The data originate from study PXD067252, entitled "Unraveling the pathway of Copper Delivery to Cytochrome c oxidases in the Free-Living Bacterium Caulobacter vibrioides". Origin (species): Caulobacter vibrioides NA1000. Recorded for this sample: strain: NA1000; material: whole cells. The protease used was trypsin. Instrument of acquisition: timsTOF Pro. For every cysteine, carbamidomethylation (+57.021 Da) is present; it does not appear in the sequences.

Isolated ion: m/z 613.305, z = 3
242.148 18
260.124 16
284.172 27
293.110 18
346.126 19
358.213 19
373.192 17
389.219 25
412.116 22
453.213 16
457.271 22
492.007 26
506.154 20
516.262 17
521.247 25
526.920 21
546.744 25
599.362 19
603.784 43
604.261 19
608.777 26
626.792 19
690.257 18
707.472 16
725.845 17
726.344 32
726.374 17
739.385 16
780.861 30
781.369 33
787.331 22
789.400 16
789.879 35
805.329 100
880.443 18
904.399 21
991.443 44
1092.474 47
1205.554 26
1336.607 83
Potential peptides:
- FLQLMLTSVCEMTHK: very high, 99%
PTMs: only the fixed ones
Formula: C80H132N20O23S3
Calculated mass: 1836.8936 Da
Intensity explained: 52%
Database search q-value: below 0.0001
Protein match: Ketoacyl reductase hetN (hetN, A0A0H3C620)
Taxon: Caulobacter vibrioides
Precursor neutral mass: 1836.893 Da
Ion assignments: y2 +HK (284.172) | y4 +MT (516.262) | y6 +CE (805.329) | y7 +V (904.399) | y8 +S (991.443) | y9 +T (1092.474) | y9(2+) (546.744) | y10 +L (1205.554) | y11 +M (1336.607) | b3 +FLQ (389.219) | y6-18 (787.331) | y13-17(2+) (780.861) | int. LQ (242.148) | int. LML (358.213) | int. QLM (373.192) | y13-17(2+) isotope (781.369)